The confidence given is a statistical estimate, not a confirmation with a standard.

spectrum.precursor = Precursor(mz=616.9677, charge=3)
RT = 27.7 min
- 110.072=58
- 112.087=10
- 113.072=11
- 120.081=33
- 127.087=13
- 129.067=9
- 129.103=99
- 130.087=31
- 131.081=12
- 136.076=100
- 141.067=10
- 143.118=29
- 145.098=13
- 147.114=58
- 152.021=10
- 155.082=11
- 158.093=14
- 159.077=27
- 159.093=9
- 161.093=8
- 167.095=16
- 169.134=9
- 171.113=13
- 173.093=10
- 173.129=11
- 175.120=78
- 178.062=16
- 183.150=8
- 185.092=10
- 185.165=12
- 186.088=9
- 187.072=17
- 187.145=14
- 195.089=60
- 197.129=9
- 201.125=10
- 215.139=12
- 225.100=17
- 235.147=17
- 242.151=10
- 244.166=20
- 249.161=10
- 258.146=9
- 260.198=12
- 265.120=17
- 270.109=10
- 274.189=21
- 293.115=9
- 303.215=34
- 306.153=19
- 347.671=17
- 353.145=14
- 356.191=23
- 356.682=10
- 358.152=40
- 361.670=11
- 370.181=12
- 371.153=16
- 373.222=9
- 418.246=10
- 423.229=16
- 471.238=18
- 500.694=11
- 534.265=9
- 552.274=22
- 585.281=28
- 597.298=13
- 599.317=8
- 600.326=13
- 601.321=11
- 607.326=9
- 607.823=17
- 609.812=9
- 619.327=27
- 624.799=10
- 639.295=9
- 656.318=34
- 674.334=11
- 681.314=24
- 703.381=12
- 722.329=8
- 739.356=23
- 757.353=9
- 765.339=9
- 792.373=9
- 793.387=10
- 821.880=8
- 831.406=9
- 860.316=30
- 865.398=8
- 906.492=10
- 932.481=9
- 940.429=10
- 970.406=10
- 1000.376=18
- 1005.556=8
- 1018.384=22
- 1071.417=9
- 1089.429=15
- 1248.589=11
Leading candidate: DATTIVGDGSTQDAVN[Deamidated]KR [90%]
Chemical formula: C74H125N23O32 | Precursor mass error: -2.6 ppm | Share of listed intensity explained: 16% | Backbone bonds with an ion: 8 of 17 | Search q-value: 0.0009 | Observed mass: 1847.881 Da | Order not fixed by the main ion series: D1-A2, T3-I5, G7-S10, T11-Q12, D13-V15
Labelled peaks:
175.12  y1
303.22  y2
418.25  y3
703.38  y6
932.48  y8
1248.59  y12
624.80  y12 2+
674.33  y13 2+
187.07  b2
601.32  b6
158.09  y1-NH3
270.11  b3-H2O
371.15  b4-H2O
159.08  a2
112.09  Imm-R-NH3

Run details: The peptides come from proteins digested with trypsin. The spectra were recorded with HCD fragmentation.